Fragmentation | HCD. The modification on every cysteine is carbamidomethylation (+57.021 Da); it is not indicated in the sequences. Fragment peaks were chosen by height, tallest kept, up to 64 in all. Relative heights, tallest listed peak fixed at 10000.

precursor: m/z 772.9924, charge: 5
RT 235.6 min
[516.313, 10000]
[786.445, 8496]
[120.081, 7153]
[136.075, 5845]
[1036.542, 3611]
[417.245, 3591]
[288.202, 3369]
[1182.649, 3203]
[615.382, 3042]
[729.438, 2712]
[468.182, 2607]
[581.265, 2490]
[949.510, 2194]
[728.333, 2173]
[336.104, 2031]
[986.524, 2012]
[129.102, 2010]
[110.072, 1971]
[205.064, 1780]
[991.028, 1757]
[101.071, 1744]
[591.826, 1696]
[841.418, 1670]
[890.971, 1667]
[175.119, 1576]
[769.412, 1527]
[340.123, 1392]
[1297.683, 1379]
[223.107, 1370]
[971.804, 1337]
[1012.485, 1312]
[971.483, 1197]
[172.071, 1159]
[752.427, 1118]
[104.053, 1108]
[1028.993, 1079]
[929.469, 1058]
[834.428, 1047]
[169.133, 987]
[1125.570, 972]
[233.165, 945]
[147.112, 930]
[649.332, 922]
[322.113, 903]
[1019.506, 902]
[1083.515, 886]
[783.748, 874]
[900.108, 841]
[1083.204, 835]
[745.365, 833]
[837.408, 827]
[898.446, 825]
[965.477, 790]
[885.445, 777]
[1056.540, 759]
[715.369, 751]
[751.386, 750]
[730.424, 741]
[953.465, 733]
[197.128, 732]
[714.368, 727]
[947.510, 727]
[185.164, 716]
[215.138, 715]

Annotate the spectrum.
y1 +R at 175.119, y2 +L at 288.202, y3 +E at 417.245, y4 +V at 516.313, y5 +V at 615.382, y7 +GN at 786.445, y8 +Y at 949.510, y9 +S at 1036.542, b3 +DSH at 340.123, b4 +Q at 468.182, b5 +L at 581.265, b6 +F at 728.333, b7 +I at 841.418, b8 +G at 898.446, b9 +N at 1012.485, b10 +L at 1125.570, b25³⁺ at 971.483, y7-NH3 at 769.412, y9-NH3 at 1019.506, b3-H2O at 322.113, int. GN at 172.071, Imm-Q at 101.071, Imm-H at 110.072, Imm-F at 120.081, Imm-Y at 136.075

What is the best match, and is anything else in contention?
{"DSHQLFIGNLPHEVDKSELKDFFQSYGNVVELR": "firm, 99%"}

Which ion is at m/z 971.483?
The signal at m/z 971.483 corresponds to b25³⁺, namely the first 25 residues (DSHQLFIGNLPHEVDKSELKDFFQS), charge 3+.

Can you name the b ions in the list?
b3, b4, b5, b6, b7, b8, b9, b10 and b25.